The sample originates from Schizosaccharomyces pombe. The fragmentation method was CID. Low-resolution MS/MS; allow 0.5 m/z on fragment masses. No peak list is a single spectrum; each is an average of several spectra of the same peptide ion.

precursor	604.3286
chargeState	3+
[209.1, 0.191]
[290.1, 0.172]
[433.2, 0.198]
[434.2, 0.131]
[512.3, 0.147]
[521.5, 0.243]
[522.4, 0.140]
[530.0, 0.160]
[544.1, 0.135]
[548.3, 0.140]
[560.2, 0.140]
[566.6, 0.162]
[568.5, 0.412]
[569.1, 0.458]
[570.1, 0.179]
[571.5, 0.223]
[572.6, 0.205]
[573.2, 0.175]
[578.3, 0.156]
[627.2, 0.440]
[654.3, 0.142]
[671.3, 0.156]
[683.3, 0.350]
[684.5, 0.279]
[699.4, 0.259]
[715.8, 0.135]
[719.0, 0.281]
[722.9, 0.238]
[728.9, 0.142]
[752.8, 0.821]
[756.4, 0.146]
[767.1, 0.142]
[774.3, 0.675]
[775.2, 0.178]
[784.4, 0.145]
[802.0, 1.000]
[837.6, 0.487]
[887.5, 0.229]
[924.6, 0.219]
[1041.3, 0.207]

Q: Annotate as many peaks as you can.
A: [(802.0, "y(14)++"), (752.8, "y(13)++"), (774.3, "y(7)"), (837.6, "y(15)++"), (627.2, "y(6)"), (683.3, "b(6)"), (887.5, "y(8)"), (924.6, "b(8)"), (433.2, "y(4)"), (209.1, "b(2)"), (775.2, "y(7) isotope"), (290.1, "b(3)-H2O"), (671.3, "y(12)++"), (756.4, "y(7)-H2O")]

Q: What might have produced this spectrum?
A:
  HAVYLVLQIFGHGSNR, probability 99%

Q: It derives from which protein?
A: Ras GTPase-activating-like protein rng2 (rng2, O14188), residues 851 to 866.